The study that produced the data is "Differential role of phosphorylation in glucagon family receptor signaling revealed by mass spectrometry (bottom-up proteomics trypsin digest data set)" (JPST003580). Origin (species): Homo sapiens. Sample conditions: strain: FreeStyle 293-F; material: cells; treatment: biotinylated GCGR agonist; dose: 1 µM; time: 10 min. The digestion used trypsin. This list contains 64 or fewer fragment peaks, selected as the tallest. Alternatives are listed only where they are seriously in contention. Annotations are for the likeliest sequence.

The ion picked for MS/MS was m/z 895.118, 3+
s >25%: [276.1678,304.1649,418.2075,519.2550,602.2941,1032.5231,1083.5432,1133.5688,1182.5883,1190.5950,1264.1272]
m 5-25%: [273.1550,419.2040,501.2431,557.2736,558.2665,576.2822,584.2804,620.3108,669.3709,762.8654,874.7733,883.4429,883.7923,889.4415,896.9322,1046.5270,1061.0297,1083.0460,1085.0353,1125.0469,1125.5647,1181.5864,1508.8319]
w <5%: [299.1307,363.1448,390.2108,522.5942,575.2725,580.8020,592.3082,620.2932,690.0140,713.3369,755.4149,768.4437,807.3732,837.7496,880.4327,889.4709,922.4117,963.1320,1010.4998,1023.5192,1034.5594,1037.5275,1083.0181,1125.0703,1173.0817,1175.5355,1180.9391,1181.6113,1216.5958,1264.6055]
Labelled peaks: 276.1678 (a2), 304.1649 (b2), 390.2108 (a3), 418.2075 (b3), 501.2431 (b4-H2O), 519.2550 (b4), 592.3082 (a5), 602.2941 (b5-H2O), 620.3108 (b5), 669.3709 (y6), 713.3369 (b12++), 762.8654 (b13++), 768.4437 (y7), 889.4415 (precursor-NH3+++), 1023.5192 (y18-H2O++), 1032.5231 (y18++), 1046.5270 (y9), 1083.0460 (y19++), 1083.5432 (y19++ isotope), 1125.0469 (y20-NH3++), 1133.5688 (y20++), 1175.5355 (b10), 1181.5864 (y21-H2O++), 1190.5950 (y21++), 1264.1272 (y22++), 1508.8319 (y13)
Possible identities: {"(+57.02)-VFNTTPDDLDLHVIYDVSHNIAK": "fairly confident"}
Mods: carbamidomethylation on the N-terminus; Molecular formula: C120H183N31O39; Theoretical neutral mass: 2682.3289 Da; Explained intensity: 72%; Bond coverage: 11 of 22; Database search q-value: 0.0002; Organism: Homo sapiens; Neutral mass: 2682.332 Da; Order taken from the database: P6-D10, L11-H12, Y15-D16, S18-K23